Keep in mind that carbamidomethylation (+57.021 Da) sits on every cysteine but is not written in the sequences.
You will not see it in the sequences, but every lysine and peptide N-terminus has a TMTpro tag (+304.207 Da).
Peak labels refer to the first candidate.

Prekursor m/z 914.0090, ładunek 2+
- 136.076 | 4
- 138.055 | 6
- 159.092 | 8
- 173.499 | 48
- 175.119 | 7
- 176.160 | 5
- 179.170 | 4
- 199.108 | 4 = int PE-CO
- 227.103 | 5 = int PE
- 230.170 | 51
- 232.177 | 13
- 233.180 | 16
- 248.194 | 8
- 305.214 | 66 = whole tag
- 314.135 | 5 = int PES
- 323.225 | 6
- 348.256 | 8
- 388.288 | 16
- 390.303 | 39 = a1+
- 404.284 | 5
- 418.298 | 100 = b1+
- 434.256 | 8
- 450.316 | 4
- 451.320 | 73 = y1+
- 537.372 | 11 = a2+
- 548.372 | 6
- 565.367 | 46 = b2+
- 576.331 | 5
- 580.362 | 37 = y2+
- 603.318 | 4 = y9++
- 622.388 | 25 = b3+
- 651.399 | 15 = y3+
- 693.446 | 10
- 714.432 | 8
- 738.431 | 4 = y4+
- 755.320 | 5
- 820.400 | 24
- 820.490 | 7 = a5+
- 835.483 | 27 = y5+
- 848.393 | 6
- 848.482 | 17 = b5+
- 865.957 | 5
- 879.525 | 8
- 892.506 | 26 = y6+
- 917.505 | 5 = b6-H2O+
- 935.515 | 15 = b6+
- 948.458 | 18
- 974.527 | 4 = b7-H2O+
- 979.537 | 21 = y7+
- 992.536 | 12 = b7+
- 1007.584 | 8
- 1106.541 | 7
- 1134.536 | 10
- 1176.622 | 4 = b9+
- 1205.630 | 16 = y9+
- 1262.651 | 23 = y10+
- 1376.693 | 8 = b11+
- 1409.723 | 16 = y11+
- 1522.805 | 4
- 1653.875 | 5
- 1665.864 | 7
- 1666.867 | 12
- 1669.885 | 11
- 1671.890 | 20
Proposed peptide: LFGPESGPSAEK
Estimated probability: 99%
Runners-up: none
Error: -2.0 ppm
Intensity explained: 62%
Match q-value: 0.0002

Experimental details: The sample material stems from Rattus norvegicus. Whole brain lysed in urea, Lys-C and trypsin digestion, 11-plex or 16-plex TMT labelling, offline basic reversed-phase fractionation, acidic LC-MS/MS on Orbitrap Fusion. Sample conditions: material: whole brain. The proteins underwent trypsin digestion. Data were collected with HCD fragmentation on Orbitrap Fusion.